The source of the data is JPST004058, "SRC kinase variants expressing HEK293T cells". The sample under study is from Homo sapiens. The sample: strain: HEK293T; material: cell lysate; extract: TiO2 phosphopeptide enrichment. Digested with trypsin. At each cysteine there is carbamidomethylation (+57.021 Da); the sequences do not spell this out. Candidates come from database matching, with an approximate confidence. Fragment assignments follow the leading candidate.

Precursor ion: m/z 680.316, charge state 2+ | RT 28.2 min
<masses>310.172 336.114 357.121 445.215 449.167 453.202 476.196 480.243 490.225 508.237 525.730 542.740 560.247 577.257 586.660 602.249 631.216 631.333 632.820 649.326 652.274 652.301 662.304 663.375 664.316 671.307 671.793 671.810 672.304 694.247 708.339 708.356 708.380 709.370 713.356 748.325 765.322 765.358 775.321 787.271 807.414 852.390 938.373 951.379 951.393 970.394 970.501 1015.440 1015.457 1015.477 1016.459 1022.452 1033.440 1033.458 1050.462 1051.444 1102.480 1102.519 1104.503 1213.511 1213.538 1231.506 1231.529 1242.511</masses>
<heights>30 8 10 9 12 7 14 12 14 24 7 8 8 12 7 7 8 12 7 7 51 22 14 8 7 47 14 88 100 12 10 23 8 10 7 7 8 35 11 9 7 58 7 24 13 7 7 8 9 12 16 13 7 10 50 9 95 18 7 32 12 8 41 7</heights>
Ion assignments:
310.172	y2 +YK
652.274	y4 +Y[Phospho]V
765.358	y5 +I
852.390	y6 +S
1015.457	y7 +Y
1102.480	y8 +S
1231.529	y9 +E
508.237	b4
708.356	b6 +SI
951.379	b7 +Y[Phospho]
476.196	b7++
1050.462	b8 +V
525.730	b8++
1213.511	b9 +Y
748.325	y5-NH3
542.740	y8-H2O++
490.225	b4-H2O
577.257	b5-H2O
1033.440	b8-NH3
480.243	a4
1022.452	a8
631.333	prec-H3PO4++
671.307	prec-H2O++
671.810	prec-NH3++
357.121	int IY[Phospho]
Best match: KESYSIY[Phospho]VYK, almost certain, 99%
Matched intensity: 61%; Bond coverage: 9 of 9; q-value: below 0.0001; Residues the ladder does not order: none